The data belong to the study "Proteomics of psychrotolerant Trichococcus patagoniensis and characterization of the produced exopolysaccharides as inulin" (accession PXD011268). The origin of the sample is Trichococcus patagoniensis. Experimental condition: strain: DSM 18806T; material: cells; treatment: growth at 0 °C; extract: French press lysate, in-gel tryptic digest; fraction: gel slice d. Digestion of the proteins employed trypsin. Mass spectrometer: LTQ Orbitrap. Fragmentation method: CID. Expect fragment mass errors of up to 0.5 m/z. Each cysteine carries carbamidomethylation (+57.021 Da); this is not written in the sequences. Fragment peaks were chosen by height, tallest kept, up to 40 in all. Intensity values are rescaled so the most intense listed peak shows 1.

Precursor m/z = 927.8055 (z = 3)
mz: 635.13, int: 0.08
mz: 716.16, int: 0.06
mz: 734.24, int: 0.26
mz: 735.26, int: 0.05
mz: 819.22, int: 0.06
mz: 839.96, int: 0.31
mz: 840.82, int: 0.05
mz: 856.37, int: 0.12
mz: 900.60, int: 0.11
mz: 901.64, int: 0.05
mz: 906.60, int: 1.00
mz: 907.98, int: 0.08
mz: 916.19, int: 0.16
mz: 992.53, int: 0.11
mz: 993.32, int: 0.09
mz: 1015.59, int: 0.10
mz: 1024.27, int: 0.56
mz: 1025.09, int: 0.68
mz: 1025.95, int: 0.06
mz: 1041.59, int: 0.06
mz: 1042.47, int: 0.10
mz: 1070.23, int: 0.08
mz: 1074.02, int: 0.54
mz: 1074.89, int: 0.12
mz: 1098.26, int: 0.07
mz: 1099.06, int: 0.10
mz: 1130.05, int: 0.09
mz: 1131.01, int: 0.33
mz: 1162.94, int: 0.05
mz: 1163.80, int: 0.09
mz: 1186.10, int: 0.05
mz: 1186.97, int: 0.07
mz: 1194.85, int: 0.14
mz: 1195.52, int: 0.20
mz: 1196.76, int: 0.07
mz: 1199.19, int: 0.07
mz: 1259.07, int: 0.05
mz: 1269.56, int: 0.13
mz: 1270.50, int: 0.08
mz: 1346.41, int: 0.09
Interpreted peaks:
1070.23  y9
1346.41  y11
1024.27  y17²⁺
1074.02  y18²⁺
1131.01  y19²⁺
1195.52  y20²⁺
1259.07  y21²⁺
839.96  y21³⁺
635.13  b5
734.24  b6
856.37  b14²⁺
1025.09  b17²⁺
1269.56  b21²⁺
1186.10  y20-H2O²⁺
735.26  b6 isotope
Best match: YTKEIVPSLM[+15.9949]EKFEYSSIM[+15.9949]QTPK (very likely)
Molecular formula: C125H197N27O40S2
Precursor error: +10.6 ppm
Share of listed intensity explained: 54%
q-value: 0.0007
Taxon: Trichococcus patagoniensis
Order taken from the database: Y1-T2, P7-K12, F13-E14, Y15-S17, I18-T21, P22-K23